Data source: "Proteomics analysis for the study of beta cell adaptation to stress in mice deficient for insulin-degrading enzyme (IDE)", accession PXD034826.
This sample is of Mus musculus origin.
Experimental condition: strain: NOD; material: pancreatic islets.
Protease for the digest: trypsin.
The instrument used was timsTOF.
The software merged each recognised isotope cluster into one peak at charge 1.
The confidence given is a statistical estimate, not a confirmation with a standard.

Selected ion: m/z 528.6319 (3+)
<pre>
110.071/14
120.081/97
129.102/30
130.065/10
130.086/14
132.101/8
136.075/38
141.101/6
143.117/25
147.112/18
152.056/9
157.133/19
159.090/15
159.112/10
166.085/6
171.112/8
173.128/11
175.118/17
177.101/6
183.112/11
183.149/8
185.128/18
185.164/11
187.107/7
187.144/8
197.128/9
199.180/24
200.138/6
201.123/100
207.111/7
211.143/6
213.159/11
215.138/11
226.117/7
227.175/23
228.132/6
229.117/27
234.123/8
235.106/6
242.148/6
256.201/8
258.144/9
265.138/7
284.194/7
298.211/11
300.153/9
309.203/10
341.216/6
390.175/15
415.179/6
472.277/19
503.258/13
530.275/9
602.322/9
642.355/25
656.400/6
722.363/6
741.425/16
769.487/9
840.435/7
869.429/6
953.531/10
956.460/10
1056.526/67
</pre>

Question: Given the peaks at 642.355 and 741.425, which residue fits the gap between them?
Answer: Here the gap is 99.070, a match for valine (V) with its residue mass of 99.068.

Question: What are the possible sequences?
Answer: NFQIVQLVIPQER (prob. 90%)

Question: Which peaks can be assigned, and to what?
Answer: 175.118 = y1, 265.138 = y4++, 642.355 = y5, 741.425 = y6, 390.175 = b3, 503.258 = b4, 602.322 = b5, 234.123 = a2, 341.216 = int(QIV), 120.081 = immonium F

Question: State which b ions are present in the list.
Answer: b3, b4 and b5.